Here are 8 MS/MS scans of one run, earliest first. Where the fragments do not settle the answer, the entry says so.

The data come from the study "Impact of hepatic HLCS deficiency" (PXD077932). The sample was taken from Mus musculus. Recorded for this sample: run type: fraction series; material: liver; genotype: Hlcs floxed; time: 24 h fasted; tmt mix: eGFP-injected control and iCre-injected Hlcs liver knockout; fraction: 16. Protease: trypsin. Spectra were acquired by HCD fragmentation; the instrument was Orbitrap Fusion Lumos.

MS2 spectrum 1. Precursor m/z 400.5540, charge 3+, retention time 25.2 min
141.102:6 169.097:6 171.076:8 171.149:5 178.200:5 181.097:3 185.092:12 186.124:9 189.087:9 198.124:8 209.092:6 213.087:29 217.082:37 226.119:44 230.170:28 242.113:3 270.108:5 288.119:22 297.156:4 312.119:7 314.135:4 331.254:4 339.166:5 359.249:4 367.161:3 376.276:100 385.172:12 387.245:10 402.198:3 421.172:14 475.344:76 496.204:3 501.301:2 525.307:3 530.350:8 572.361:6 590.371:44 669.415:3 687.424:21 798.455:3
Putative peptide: TDAPQPDVK[TMT6plex] (very strong)
Explained intensity: 83%; Observed mass: 1198.640 Da
Peak annotations:
141.102: AP-CO internal
169.097: AP internal
185.092: PD-CO internal
189.087: a2
198.124: PQ-CO internal
213.087: PD internal
217.082: b2
226.119: PQ internal
230.170: tag ion
270.108: b3-H2O
288.119: b3
297.156: APQ internal
359.249: y1-NH3
367.161: b4-H2O
376.276: y1
385.172: b4
475.344: y2
496.204: b5-NH3
572.361: y3-H2O
590.371: y3
669.415: y4-H2O
687.424: y4
798.455: y5-NH3

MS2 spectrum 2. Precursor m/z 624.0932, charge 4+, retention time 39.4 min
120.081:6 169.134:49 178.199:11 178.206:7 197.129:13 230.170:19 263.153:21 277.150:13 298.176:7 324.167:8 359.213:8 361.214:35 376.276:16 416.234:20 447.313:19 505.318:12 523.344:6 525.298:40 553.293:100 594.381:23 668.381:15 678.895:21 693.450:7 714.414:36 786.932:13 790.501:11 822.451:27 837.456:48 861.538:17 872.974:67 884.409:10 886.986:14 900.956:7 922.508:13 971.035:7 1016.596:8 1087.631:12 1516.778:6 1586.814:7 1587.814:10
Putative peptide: [TMT6plex]-EGHPVTSEPSRPEPAVFK[TMT6plex]A (very strong)
Explained intensity: 65%; Observed mass: 2492.344 Da
Peak annotations:
120.081: imm F
169.134: PV-CO internal
197.129: PV internal
230.170: tag ion
277.150: b3^2
298.176: PVT internal
359.213: b1
416.234: b2
447.313: y2
525.298: a3
553.293: b3
594.381: y3
693.450: y4
714.414: y11^2
822.451: y13^2
861.538: y6
872.974: y14^2
900.956: b15^2
922.508: y15^2
971.035: y16^2
1087.631: y8

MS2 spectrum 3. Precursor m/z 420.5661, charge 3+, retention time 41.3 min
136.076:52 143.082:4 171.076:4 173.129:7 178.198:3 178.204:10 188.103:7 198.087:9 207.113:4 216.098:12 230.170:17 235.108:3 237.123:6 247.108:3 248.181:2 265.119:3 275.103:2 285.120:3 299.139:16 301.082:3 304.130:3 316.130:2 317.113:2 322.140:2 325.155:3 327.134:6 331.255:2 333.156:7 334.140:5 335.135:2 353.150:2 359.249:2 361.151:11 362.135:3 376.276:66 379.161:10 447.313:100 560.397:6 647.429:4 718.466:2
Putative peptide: NTYYASIAK[TMT6plex] (very strong)
Explained intensity: 85%; Observed mass: 1258.676 Da
Peak annotations:
136.076: imm Y
188.103: a2
198.087: b2-H2O
207.113: YA-CO internal
216.098: b2
230.170: tag ion
235.108: YA internal
237.123: TY-CO internal
247.108: TY-H2O internal
265.119: TY internal
299.139: YY-CO internal
304.130: YAS-H2O internal
322.140: YAS internal
327.134: YY internal
359.249: y1-NH3
361.151: b3-H2O
362.135: b3-NH3
376.276: y1
379.161: b3
447.313: y2
560.397: y3
647.429: y4
718.466: y5

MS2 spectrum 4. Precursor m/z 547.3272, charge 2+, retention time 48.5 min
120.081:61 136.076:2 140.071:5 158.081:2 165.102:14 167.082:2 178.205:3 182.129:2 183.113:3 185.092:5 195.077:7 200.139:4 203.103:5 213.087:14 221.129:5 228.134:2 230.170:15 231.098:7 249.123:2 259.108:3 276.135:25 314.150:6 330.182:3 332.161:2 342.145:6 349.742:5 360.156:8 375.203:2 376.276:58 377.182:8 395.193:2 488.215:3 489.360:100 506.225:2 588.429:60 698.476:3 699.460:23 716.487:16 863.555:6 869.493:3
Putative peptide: ETFQVLK[TMT6plex] (very strong)
Explained intensity: 85%; Observed mass: 1092.640 Da
Peak annotations:
120.081: imm F
200.139: QV-CO internal
203.103: a2
213.087: b2-H2O
221.129: TF-CO internal
228.134: QV internal
230.170: tag ion
231.098: b2
249.123: TF internal
276.135: FQ internal
360.156: b3-H2O
375.203: FQV internal
376.276: y1
377.182: TFQ internal
488.215: b4-H2O
489.360: y2
506.225: b4
588.429: y3
698.476: y4-H2O
699.460: y4-NH3
716.487: y4
863.555: y5

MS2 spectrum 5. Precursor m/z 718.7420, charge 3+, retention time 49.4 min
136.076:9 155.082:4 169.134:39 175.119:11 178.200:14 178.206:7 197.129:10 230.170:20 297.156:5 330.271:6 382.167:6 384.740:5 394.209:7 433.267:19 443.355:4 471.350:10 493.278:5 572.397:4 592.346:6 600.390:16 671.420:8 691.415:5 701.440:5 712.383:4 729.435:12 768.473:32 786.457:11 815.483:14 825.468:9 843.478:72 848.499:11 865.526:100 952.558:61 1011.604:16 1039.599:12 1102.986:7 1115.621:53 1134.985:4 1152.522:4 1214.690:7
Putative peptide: K[TMT6plex]LEEGGPVYSPPAQVVVR (strong)
Explained intensity: 92%; Observed mass: 2153.204 Da
Peak annotations:
136.076: imm Y
155.082: GP internal
169.134: PV-CO internal
175.119: y1
197.129: PV internal
230.170: tag ion
297.156: PAQ internal
330.271: a1
384.740: y7^2
394.209: PPAQ internal
433.267: y8^2
443.355: a2
471.350: b2
493.278: PPAQV internal
572.397: a3
592.346: PPAQVV internal
600.390: b3
671.420: y6
701.440: a4
729.435: b4
768.473: y7
786.457: b5
815.483: a6
825.468: b6-H2O
843.478: b6
848.499: y8-NH3
865.526: y8
952.558: y9
1011.604: a8
1039.599: b8
1115.621: y10
1214.690: y11

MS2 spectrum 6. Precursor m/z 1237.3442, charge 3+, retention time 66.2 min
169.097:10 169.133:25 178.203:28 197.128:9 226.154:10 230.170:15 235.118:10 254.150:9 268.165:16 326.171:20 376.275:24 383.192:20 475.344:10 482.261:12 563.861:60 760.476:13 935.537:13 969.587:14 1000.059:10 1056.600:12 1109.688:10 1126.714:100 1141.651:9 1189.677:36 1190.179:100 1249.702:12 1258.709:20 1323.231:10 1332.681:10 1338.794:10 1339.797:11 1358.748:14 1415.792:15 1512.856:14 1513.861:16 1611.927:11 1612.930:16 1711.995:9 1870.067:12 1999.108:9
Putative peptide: [TMT6plex]-ESEAFHLIK[TMT6plex]AVSVLLNFSQEEENM[Oxidation]LK[TMT6plex] picked at isotope +1 (weak); alternatively [TMT6plex]-ARSAFPYAHRFPPQAWLSALRPSGPAQSGK[TMT6plex] (very weak)
Observed mass: 3709.011 Da (M+1 peak)
Peak annotations for the leading candidate:
230.170: tag ion
376.275: y1
935.537: b13^2
1513.861: b9
1870.067: b13

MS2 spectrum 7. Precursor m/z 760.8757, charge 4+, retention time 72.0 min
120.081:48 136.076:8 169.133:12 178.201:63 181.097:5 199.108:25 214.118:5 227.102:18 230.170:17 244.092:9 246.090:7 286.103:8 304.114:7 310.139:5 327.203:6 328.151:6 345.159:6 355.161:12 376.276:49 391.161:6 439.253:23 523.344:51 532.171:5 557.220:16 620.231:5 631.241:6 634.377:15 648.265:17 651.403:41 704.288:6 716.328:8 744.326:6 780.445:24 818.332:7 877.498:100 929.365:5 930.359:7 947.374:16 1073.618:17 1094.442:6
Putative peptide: SSEMNVLIPTEGGDFNEFPVPEQFK[TMT6plex] (strong)
Explained intensity: 80%; Observed mass: 3039.474 Da
Peak annotations:
120.081: imm F
181.097: PT-H2O internal
199.108: PT internal
214.118: NV internal
227.102: PE internal
230.170: tag ion
244.092: NE internal
246.090: MN internal
286.103: b3-H2O
304.114: b3
310.139: PTE-H2O internal
327.203: NVL internal
328.151: PTE internal
345.159: MNV internal
355.161: PEQ internal
376.276: y1
391.161: FNE internal
439.253: y5^2
523.344: y2
532.171: b5-NH3
557.220: PTEGGD internal
631.241: b6-NH3
634.377: y3-NH3
648.265: b6
651.403: y3
744.326: b7-NH3
780.445: y4
877.498: y5
1073.618: y7

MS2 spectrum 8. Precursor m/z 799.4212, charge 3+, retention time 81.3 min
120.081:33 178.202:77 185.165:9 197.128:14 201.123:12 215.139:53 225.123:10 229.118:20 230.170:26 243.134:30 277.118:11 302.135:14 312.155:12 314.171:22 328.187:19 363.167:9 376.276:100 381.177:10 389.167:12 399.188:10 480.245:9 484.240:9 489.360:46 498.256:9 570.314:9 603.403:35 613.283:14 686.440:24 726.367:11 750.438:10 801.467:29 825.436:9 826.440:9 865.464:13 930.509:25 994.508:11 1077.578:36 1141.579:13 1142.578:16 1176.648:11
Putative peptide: ELSSVDLVIEAVFEDM[Oxidation]NLK[TMT6plex] (strong)
Explained intensity: 83%; Observed mass: 2395.242 Da
Peak annotations:
120.081: imm F
201.123: LS internal
215.139: a2
225.123: b2-H2O
229.118: DL internal
230.170: tag ion
243.134: b2
277.118: FE internal
302.135: SVD internal
312.155: b3-H2O
314.171: IEA internal
328.187: VDL internal
376.276: y1
389.167: SSVD internal
399.188: b4-H2O
489.360: y2
498.256: b5-H2O
603.403: y3
613.283: b6-H2O
686.440: y4-CH4SO
726.367: b7-H2O
750.438: y4
801.467: y5-CH4SO
825.436: b8-H2O
826.440: b8-H2O 13C
865.464: y5
930.509: y6-CH4SO
994.508: y6
1077.578: y7-CH4SO
1141.579: y7
1142.578: y7 13C
1176.648: y8-CH4SO